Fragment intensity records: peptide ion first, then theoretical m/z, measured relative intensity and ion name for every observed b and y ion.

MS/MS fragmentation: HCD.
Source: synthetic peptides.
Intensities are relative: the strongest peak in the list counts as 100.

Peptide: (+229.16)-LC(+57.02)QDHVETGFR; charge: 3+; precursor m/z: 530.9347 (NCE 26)
746.370  38 (b4), 708.367  50 (y6), 609.299  75 (y5), 556.274  25 (b7²⁺), 491.753  25 (b6²⁺), 480.257  25 (y4), 442.218  100 (b5²⁺), 423.217  25 (y7²⁺)

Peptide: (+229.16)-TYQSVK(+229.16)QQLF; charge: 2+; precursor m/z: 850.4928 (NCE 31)
1369.768  20 (y9), 1293.757  5 (b7), 1206.704  14 (y8), 1165.698  8 (b6), 1078.646  20 (y7), 991.614  9 (y6), 892.545  24 (y5), 808.440  15 (b5), 767.953  90 (b9²⁺), 711.411  100 (b8²⁺),
709.372  17 (b4), 647.382  32 (b7²⁺), 622.340  15 (b3), 583.353  21 (b6²⁺), 494.281  12 (b2), 331.218  20 (b1), 279.170  3 (y2), 166.086  4 (y1)

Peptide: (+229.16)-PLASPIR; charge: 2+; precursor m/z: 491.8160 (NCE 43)
695.429  2 (b5), 656.409  10 (y6), 598.376  78 (b4), 543.325  11 (y5), 511.344  51 (b3), 472.288  9 (y4), 440.307  36 (b2), 385.256  17 (y3), 327.223  6 (b1), 288.203  1 (y2),
175.119  100 (y1)

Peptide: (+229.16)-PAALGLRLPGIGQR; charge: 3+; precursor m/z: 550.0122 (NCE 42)
752.487  13 (b6), 740.441  28 (y7), 737.459  20 (b13²⁺), 673.430  14 (b12²⁺), 661.407  12 (y13²⁺), 644.919  10 (b11²⁺), 639.403  55 (b5), 627.357  100 (y6), 625.888  8 (y12²⁺), 590.370  6 (y11²⁺),
588.377  44 (b10²⁺), 582.381  29 (b4), 559.866  2 (b9²⁺), 533.828  6 (y10²⁺), 530.305  23 (y5), 511.340  8 (b8²⁺), 505.317  3 (y9²⁺), 473.283  7 (y4), 469.297  50 (b3), 454.798  46 (b7²⁺),
398.260  23 (b2), 360.199  13 (y3), 314.182  21 (y6²⁺), 303.178  3 (y2), 175.119  73 (y1)

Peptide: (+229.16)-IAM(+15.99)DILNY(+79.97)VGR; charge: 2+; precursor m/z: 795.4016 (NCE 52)
914.450  12 (y7), 801.365  5 (y6), 789.438  8 (b5), 688.281  10 (y5), 676.354  17 (b4), 574.238  9 (y4), 561.327  3 (b3), 414.291  56 (b2), 343.254  90 (b1), 331.209  29 (y3),
232.140  73 (y2), 175.119  100 (y1)

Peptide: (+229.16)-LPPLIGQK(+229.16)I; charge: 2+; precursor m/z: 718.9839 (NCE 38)
1094.714  57 (y8), 997.661  16 (y7), 900.608  7 (y6), 787.524  15 (y5), 763.528  3 (b5), 674.440  32 (y4), 653.437  3 (b8²⁺), 650.444  4 (b4), 617.418  5 (y3), 547.860  86 (y8²⁺),
499.334  14 (y7²⁺), 489.360  10 (y2), 440.307  7 (b2), 343.254  100 (b1)

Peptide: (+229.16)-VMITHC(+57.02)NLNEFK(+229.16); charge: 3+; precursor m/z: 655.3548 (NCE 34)
1153.587  9 (y7), 1085.543  2 (b7), 993.557  18 (y6), 971.500  2 (b6), 879.514  19 (y5), 811.470  20 (b5), 794.894  1 (b11²⁺), 766.430  62 (y4), 721.360  12 (b10²⁺), 696.351  1 (y9²⁺),
674.411  68 (b4), 656.839  19 (b9²⁺), 652.387  39 (y3), 645.827  7 (y8²⁺), 599.817  37 (b8²⁺), 577.297  10 (y7²⁺), 573.363  33 (b3), 543.275  100 (b7²⁺), 523.344  69 (y2), 497.282  1 (y6²⁺),
486.254  56 (b6²⁺), 460.279  21 (b2), 440.260  2 (y5²⁺), 406.239  40 (b5²⁺), 376.276  49 (y1), 329.239  14 (b1)

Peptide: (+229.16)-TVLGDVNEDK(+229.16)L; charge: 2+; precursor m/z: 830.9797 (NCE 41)
1330.742  2 (y10), 1231.673  5 (y9), 1172.600  8 (b9), 1118.589  10 (y8), 1061.568  3 (y7), 1057.573  4 (b8), 946.541  10 (y6), 928.530  7 (b7), 847.472  10 (y5), 814.487  7 (b6),
765.432  1 (b10²⁺), 733.429  8 (y4), 715.419  72 (b5), 604.387  14 (y3), 600.392  10 (b4), 543.370  27 (b3), 489.360  71 (y2), 430.286  69 (b2), 331.218  100 (b1)